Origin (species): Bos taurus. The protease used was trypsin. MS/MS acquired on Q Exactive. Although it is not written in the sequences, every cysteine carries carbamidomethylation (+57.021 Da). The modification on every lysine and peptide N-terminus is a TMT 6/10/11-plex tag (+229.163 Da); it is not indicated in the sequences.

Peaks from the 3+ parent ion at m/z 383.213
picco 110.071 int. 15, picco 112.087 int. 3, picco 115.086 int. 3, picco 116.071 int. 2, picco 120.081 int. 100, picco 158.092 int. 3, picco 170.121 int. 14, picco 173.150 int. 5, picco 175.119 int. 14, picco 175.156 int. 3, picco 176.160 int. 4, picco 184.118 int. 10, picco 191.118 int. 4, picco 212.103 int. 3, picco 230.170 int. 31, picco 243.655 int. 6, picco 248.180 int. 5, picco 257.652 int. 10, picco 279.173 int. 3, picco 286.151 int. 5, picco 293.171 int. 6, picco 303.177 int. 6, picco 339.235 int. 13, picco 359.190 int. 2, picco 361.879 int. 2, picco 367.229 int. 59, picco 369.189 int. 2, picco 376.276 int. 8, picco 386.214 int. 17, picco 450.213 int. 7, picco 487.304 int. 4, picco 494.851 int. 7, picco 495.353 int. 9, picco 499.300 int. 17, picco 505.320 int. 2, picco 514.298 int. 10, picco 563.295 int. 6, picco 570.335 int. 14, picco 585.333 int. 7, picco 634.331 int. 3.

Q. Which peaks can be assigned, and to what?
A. imm(F) at 120.081 | b1 at 367.229 | cleaved tag at 230.170 | y4-CH4SO at 499.300 | y3-CH4SO at 386.214 | imm(H) at 110.071 | y1 at 175.119 | y5-CH4SO at 570.335 | a1 at 339.235 | b1²⁺ at 184.118 | b2 at 514.298 | b2²⁺ at 257.652 | b3 at 585.333 | y3 at 450.213 | b3²⁺ at 293.171 | y4 at 563.295 | y2 at 303.177 | y2-NH3 at 286.151 | y5 at 634.331 | y1-NH3 at 158.092 | imm(R-NH3) at 112.087 | parent-CH4SO³⁺ at 361.879

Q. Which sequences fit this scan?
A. HFALM[Oxidation]QR, 99%